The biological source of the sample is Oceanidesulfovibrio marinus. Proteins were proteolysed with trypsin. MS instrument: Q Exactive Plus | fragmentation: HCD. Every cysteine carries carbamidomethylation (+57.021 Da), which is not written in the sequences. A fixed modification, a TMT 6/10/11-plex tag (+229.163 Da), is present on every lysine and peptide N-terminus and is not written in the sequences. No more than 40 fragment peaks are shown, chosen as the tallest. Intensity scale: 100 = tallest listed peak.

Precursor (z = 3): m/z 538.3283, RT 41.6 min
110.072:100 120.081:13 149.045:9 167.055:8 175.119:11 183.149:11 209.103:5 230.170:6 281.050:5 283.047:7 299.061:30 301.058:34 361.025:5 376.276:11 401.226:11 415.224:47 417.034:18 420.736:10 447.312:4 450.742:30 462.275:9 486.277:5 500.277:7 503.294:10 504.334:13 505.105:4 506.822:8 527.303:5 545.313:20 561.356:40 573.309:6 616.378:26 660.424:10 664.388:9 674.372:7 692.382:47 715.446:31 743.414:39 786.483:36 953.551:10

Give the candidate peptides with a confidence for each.
VEDLGPIVGGAK
Confidence in the match: 99%

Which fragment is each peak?
y4 at 561.356 | b5 at 743.414 | a3 at 545.313 | y3 at 504.334 | y1 at 376.276 | b7 at 953.551 | y5 at 660.424 | tag ion at 230.170 | b3 at 573.309 | y2 at 447.312
Looks chimeric with: DVTFHAVLQSLR, charge 3, m/z 538.98; its peaks: y1 at 175.119 | y4 at 503.294 | y5 at 616.378 | b4 at 692.382 | y6 at 715.446 | y7 at 786.483